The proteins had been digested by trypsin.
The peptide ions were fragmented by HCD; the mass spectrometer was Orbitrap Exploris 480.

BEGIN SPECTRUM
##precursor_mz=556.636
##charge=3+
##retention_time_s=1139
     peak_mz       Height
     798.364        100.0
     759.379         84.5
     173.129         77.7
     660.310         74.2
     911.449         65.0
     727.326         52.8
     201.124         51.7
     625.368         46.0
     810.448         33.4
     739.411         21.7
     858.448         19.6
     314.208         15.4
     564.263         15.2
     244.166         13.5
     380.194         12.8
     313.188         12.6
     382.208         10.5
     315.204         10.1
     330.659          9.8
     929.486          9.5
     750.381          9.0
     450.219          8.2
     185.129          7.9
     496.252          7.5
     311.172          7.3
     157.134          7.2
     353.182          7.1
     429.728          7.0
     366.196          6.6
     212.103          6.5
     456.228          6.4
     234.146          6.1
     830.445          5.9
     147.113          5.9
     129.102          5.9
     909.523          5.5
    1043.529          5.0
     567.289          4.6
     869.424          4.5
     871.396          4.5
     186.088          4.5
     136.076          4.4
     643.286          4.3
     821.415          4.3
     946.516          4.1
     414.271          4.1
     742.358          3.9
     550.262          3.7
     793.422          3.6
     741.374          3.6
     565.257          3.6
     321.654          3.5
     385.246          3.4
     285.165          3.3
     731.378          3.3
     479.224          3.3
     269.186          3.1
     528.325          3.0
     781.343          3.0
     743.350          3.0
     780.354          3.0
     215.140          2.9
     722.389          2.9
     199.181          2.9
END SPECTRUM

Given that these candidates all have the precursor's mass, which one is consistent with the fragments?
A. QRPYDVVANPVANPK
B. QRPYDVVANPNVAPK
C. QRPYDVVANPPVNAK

QRPYDVVANPNVAPK, labeled B. The number of matched b and y ions is 16 for A, 18 for B and 15 for C.

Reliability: 0.99
Fragment ions:
- 129.102: y1-H2O
- 136.076: immonium Y
- 147.113: y1
- 186.088: AN internal
- 212.103: NP internal
- 244.166: y2
- 285.165: b2
- 311.172: PNV internal
- 313.188: y6 2+
- 315.204: y3
- 321.654: b5-H2O 2+
- 330.659: b5 2+
- 380.194: b6 2+
- 382.208: VANP internal
- 414.271: y4
- 429.728: b7 2+
- 625.368: y6
- 643.286: b5-NH3
- 660.310: b5
- 722.389: y7-NH3
- 739.411: y7
- 741.374: b6-H2O
- 742.358: b6-NH3
- 759.379: b6
- 793.422: y8-NH3
- 810.448: y8
- 858.448: b7
- 909.523: y9
- 929.486: b8
- 1043.529: b9